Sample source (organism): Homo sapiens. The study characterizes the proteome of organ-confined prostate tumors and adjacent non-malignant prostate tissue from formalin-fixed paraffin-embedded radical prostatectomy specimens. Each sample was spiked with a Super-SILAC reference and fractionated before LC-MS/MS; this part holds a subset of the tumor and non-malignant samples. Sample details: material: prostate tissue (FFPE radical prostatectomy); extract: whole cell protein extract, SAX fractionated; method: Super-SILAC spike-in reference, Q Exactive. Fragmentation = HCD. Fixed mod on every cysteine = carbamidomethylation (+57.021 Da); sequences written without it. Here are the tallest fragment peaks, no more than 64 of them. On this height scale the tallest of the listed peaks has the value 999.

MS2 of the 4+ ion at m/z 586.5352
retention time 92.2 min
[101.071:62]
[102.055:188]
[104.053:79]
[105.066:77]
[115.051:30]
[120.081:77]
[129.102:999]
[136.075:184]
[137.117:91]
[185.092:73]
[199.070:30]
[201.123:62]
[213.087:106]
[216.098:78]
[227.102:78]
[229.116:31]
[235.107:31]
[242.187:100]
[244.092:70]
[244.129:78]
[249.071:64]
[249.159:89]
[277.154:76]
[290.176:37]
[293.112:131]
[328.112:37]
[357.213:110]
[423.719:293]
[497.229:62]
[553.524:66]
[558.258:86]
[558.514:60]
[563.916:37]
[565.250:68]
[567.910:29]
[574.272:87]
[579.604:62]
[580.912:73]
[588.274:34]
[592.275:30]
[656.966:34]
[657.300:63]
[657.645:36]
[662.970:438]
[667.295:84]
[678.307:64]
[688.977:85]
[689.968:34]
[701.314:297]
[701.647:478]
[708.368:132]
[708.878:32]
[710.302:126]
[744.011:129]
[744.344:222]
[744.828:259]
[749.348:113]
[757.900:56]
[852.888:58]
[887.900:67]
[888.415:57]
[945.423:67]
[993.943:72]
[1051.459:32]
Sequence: IKDPDASKPEDWDERAKIDD
Conf.: 90%
Mods: none
Elemental formula: C100H155N27O38
Calculated mass: 2342.1026 Da
Explained intensity: 46%
From protein: Calreticulin (CALR, P27797)
What each peak is: 249.071 (y2) | 423.719 (y7(2+)) | 574.272 (y9(2+)) | 744.828 (y12(2+)) | 887.900 (y15(2+)) | 592.275 (y15(3+)) | 945.423 (y16(2+)) | 993.943 (y17(2+)) | 662.970 (y17(3+)) | 1051.459 (y18(2+)) | 701.314 (y18(3+)) | 744.011 (y19(3+)) | 558.258 (y19(4+)) | 242.187 (b2) | 357.213 (b3) | 749.348 (b13(2+)) | 328.112 (DPD internal) | 102.055 (imm(E)) | 558.514 (y19(4+)+i) | 701.647 (y18(3+)+i) | 744.344 (y19(3+)+i)